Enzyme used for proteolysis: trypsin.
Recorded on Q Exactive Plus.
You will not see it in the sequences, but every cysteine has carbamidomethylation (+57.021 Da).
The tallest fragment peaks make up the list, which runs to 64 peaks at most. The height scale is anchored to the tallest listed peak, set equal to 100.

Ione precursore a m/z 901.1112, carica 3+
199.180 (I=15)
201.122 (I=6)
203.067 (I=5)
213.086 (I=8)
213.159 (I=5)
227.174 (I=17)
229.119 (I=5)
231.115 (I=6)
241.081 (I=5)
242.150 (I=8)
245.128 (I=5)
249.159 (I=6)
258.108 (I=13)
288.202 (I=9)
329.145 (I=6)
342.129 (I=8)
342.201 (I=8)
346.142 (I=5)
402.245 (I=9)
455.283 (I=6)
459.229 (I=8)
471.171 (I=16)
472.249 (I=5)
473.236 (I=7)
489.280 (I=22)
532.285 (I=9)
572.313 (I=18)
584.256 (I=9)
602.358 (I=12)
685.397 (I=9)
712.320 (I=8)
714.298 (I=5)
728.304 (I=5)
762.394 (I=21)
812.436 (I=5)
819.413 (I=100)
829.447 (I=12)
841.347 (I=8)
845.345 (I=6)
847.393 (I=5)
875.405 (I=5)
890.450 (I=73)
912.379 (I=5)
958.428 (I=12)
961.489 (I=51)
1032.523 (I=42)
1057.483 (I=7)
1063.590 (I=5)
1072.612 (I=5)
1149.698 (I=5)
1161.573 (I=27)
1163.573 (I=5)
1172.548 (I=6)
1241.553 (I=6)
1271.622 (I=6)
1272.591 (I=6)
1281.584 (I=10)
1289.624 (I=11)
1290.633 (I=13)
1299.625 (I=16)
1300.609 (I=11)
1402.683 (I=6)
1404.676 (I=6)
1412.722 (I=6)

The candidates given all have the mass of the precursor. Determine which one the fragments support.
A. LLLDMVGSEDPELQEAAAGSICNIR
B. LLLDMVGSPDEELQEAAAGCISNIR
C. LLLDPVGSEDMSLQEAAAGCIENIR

Answer: B
Matched b and y ion counts: 16 for A, 18 for B and 4 for C.

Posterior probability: 99%
Labelled peaks:
ion	m/z
y2	288.202
y3	402.245
y4	489.280
y5	602.358
y6	762.394
y7	819.413
y8	890.450
y9	961.489
y10	1032.523
y11	1161.573
y12	1289.624
y13	1402.683
b2	227.174
b4	455.283
b6	685.397
b8	829.447
b12	1299.625
b13	1412.722
y4-NH3	472.249
y12-H2O	1271.622
y12-NH3	1272.591
y22-H2O²⁺	1172.548
b12-H2O	1281.584
a2	199.180
int IS	201.122
int PD	213.086
int LD	229.119
int MV	231.115
int LQ	242.150
int QE	258.108
int QEA	329.145
int PDE	342.129
int LLD	342.201
int DMV	346.142
int LDMV	459.229
int PDEE	471.171
int PDEEL	584.256
y12 M+1	1290.633